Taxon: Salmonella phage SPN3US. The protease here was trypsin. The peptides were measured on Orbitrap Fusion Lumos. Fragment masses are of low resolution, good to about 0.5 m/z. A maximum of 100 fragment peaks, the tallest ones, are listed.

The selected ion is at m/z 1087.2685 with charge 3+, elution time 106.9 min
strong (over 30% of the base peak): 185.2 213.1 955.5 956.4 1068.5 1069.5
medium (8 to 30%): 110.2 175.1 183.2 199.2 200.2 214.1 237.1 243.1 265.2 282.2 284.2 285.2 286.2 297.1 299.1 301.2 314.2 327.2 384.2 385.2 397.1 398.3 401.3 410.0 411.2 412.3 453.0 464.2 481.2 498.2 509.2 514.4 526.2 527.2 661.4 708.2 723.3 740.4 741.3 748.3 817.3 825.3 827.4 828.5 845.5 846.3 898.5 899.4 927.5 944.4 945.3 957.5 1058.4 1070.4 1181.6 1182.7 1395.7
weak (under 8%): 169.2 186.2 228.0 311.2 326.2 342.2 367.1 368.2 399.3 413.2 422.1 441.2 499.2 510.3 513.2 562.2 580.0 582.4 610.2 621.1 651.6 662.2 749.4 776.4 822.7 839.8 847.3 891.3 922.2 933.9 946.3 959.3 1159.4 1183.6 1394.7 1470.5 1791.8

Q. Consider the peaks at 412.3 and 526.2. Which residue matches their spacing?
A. For a gap of 113.9, the match is asparagine (N), with residue mass 114.0.

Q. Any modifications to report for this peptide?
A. No, there is none to report.

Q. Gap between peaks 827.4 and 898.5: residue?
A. Measured gap 71.1 versus residue mass 71.0: a match to alanine (A).

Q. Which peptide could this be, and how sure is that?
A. LVAQNPVSYNFHVPLADGGVLLGASPELLLR, 99%

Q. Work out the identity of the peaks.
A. {"imm H": 110.2, "y1": 175.1, "a2": 185.2, "b2": 213.1, "b3": 284.2, "y3-NH3 or a4": 384.2, "y3": 401.3, "b4": 412.3, "a5": 498.2, "b5-NH3": 509.2, "y4": 514.4, "b5": 526.2, "b5 M+1": 527.2, "y6-NH3": 723.3, "y6": 740.4, "y6 M+1": 741.3, "y7": 827.4, "y8": 898.5, "y8 M+1": 899.4, "a9 or y27-H2O^3+": 944.4, "y9": 955.5, "y9 M+1": 956.4, "y10": 1068.5, "y10 M+1": 1069.5, "y11 or b23^2+": 1181.6, "y14": 1394.7}